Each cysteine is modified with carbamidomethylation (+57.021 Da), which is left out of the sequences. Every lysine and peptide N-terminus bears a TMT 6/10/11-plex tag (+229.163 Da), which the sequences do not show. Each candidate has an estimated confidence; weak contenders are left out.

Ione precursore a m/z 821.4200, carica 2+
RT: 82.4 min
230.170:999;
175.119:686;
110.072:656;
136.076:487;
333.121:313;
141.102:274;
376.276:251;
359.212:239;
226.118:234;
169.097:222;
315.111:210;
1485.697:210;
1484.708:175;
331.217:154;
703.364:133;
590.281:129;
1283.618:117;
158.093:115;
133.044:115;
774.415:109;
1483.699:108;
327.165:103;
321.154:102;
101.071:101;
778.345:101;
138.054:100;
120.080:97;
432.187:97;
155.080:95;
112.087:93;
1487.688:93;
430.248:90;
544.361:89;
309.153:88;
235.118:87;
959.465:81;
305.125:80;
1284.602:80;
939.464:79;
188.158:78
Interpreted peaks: 175.119 -> y1, 939.464 -> y8, 1283.618 -> y11, 359.212 -> b1, 430.248 -> b2, 590.281 -> b3, 703.364 -> b4, 774.415 -> b5, 959.465 -> b7, 158.093 -> y1-NH3, 321.154 -> y2-NH3, 331.217 -> a1, 101.071 -> imm. Q, 112.087 -> imm. R-NH3, 133.044 -> imm. C(cam), 136.076 -> imm. Y, 230.170 -> tag ion
Peptide: EACLAQGMTLYR (99%)
Modified residues: only the fixed ones
Elemental formula: C67[13C]4H117N18[15N]O21S2
Theoretical neutral mass: 1640.8217 Da
Precursor mass error: +2.3 ppm
Intensity explained: 50%
Bonds covered: 7 of 11
Species: Canis lupus
Order not shown by the fragments: Q6-G7, M8-Y11

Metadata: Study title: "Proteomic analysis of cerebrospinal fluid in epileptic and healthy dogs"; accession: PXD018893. Material from Canis lupus familiaris was analysed. Conditions of this sample: material: cerebrospinal fluid. Proteolytic enzyme: trypsin. Mass spectrometer used: Q Exactive Plus.